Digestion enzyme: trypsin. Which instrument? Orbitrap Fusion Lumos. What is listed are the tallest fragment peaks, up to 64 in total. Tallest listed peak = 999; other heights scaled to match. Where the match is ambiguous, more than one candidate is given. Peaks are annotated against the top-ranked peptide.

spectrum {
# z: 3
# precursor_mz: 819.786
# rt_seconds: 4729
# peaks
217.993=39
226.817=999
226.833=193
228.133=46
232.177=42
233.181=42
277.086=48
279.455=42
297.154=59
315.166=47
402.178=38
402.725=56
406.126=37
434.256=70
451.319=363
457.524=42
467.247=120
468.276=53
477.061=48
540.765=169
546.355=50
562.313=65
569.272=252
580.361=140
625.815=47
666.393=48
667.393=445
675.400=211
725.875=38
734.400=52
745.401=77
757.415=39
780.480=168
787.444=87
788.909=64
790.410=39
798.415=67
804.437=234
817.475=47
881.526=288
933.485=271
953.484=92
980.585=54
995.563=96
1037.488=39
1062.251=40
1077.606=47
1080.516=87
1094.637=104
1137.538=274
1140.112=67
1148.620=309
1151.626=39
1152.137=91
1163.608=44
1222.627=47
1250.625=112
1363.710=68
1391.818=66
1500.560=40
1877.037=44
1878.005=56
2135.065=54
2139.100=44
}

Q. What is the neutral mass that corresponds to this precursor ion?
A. The expression (m/z − 1.00728) × 3 evaluates to 2456.336 Da.

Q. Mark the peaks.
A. y(1) +K(+304.21) (451.319), y(2) +E (580.361), y(3) +S (667.393), y(4) +L (780.480), y(5) +T (881.526), y(6) +V (980.585), y(7) +N (1094.637), b(1) +(+304.21)-E (434.256), b(2) +Q (562.313), b(3) +L (675.400), b(4) +E (804.437), b(5) +E (933.485), b(6) +M(+15.99) (1080.516), b(7) +G (1137.538), b(8) +L (1250.625), b(9) +I (1363.710), y(7)-NH3 (1077.606), a(8) (1222.627), int. IN (228.133), int. EM(+15.99) (277.086), int. NVT-H2O (297.154), int. NVT (315.166), int. EEM(+15.99) (406.126)

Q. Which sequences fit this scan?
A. (+304.21)-EQLEEM(+15.99)GLINVTLSEK(+304.21)
Est. probability: 0.99